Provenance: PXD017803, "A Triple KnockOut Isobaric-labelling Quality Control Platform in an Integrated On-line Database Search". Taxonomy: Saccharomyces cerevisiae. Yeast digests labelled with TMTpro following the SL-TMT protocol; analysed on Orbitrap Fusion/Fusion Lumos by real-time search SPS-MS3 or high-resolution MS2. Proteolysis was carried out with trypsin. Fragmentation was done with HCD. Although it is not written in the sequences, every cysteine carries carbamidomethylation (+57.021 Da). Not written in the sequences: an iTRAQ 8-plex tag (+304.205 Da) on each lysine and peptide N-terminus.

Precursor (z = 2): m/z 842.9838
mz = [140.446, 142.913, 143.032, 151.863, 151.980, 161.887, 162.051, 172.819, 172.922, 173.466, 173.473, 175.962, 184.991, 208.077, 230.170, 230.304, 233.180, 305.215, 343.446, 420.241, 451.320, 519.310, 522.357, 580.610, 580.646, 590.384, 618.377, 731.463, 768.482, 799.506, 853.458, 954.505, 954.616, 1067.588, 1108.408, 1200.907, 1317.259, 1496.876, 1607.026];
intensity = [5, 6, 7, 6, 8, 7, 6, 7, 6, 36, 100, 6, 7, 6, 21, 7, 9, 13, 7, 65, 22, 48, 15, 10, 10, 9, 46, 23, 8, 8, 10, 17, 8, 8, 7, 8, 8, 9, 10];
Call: DVVITSDEAK [0.99]
Modified residues: only the fixed ones | Chemical formula: C59[13C]14H125N17[15N]2O25 | Calculated monoisotopic mass: 1683.9504 Da | Error: +1.5 ppm | Explained intensity: 45% | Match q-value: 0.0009 | From protein: Isoleucine--tRNA ligase, cytoplasmic (ILS1, P09436) | Residues: 880-889 | Taxon: Saccharomyces cerevisiae | Neutral mass: 1683.953 Da
Ion assignments:
| m/z | ion |
|---|---|
| 305.22 | tag ion |
| 420.24 | b1+ |
| 451.32 | y1+ |
| 519.31 | b2+ |
| 522.36 | y2+ |
| 590.38 | a3+ |
| 618.38 | b3+ |
| 731.46 | b4+ |
| 853.46 | y5+ |
| 954.51 | y6+ |
| 1067.59 | y7+ |